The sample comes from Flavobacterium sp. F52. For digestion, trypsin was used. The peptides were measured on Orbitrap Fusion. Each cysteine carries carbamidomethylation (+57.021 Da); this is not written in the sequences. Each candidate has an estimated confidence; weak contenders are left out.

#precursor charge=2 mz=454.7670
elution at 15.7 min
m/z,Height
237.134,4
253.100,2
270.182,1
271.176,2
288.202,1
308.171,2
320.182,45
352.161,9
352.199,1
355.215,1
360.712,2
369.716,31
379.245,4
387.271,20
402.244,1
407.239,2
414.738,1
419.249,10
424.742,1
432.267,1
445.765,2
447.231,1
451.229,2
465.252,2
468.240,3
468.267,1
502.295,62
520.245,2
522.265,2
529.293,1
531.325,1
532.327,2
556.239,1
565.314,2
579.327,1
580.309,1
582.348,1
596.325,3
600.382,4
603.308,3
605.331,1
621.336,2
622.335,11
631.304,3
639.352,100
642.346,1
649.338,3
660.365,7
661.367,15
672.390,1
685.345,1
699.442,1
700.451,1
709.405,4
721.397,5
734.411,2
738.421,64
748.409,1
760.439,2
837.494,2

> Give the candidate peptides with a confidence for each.
AVVHDVLR
Assignment confidence: 99%
Lower-ranked matches: none close

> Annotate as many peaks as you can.
* 237.134 = VH internal
* 270.182 = b(3)
* 271.176 = y(2)-NH3
* 288.202 = y(2)
* 320.182 = y(5)++
* 352.161 = VHD internal
* 360.712 = y(6)-H2O++
* 369.716 = y(6)++
* 379.245 = a(4)
* 387.271 = y(3)
* 407.239 = b(4)
* 419.249 = y(7)++
* 445.765 = precursor-H2O++
* 451.229 = VVHD internal
* 502.295 = y(4)
* 522.265 = b(5)
* 621.336 = b(6)
* 622.335 = y(5)-NH3
* 639.352 = y(5)
* 721.397 = y(6)-NH3
* 734.411 = b(7)
* 738.421 = y(6)
* 837.494 = y(7)